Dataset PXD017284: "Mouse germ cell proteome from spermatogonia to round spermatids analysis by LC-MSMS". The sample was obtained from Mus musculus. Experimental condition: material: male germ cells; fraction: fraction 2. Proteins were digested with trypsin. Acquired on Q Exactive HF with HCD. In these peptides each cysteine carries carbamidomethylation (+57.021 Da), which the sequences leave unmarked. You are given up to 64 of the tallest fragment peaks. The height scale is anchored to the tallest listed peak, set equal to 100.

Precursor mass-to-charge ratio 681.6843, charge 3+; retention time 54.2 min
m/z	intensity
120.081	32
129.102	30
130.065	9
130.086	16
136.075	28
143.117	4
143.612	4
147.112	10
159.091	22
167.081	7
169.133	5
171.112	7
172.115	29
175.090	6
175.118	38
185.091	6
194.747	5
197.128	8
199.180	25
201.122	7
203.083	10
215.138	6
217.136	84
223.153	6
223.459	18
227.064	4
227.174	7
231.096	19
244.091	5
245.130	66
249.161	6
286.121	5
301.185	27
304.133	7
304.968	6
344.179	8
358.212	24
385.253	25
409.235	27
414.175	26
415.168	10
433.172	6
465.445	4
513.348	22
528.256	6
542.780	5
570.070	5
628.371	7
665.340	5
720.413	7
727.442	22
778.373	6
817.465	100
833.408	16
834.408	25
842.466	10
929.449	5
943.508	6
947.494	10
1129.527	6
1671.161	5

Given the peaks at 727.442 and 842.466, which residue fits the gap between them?
Between the peaks lies a gap of 115.024, matching asparagine (N) with deamidation, for which the residue mass is 115.027.

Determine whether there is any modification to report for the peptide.
Yes, as follows: deamidation on N12.

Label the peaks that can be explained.
175.118 y1 +R, 385.253 y3 +PL, 513.348 y4 +K, 628.371 y5 +D, 727.442 y6 +V, 842.466 y7 +N(+0.98), 943.508 y8 +T, 665.340 y12++, 245.130 b2 +MI, 358.212 b3 +L, 778.373 y14-NH3++, 834.408 y15-H2O++, 947.494 y17-H2O++, 217.136 a2

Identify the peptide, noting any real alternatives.
MILIQDGSQNTN(+0.98)VDKPLR
ID confidence: 0.98
Next best: n/a

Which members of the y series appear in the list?
y1, y3, y4, y5, y6, y7, y8 and y12.

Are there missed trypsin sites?
It has none.

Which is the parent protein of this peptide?
Far upstream element-binding protein 2 (Khsrp, Q3U0V1), residues 268 to 285.